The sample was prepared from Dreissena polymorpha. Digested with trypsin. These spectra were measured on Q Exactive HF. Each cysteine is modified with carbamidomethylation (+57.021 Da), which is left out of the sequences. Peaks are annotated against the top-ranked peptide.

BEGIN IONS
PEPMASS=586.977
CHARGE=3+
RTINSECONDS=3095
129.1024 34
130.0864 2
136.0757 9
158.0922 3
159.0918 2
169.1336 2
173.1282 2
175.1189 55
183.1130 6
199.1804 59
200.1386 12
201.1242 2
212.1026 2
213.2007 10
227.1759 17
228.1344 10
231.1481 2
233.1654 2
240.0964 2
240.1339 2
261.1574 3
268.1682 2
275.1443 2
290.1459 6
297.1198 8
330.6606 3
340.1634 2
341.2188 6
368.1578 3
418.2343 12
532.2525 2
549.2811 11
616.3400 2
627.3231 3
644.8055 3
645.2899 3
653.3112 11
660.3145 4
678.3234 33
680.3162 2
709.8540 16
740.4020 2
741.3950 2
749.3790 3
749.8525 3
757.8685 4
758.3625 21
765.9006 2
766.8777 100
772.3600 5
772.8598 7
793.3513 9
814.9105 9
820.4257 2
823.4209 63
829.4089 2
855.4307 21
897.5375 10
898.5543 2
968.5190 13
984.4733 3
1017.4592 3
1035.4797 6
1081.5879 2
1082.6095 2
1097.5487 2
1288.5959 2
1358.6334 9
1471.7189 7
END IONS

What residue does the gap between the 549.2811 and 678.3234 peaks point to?
Taking the difference yields 129.0423, in agreement with glutamate (E), residue mass 129.0426.

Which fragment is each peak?
y1: 175.1189
y2: 290.1459
y4: 549.2811
y4^2: 275.1443
y5: 678.3234
y6: 793.3513
y8: 1035.4797
y10^2: 653.3112
y11^2: 709.8540
y12^2: 766.8777
y13^2: 823.4209
b2: 227.1759
b3: 341.2188
y1-17: 158.0922
y4-17: 532.2525
y5-18: 660.3145
y5-18^2: 330.6606
y8-18: 1017.4592
y10-17: 1288.5959
y10-17^2: 644.8055
y12-18^2: 757.8685
y12-17^2: 758.3625
y13-17^2: 814.9105
a2: 199.1804
internal LN-28: 200.1386
internal LN: 228.1344

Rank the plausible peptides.
* ILNLNRELDEMKDR, probability 99%

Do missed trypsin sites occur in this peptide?
The chain stayed uncut after R6 and K12, which makes 2.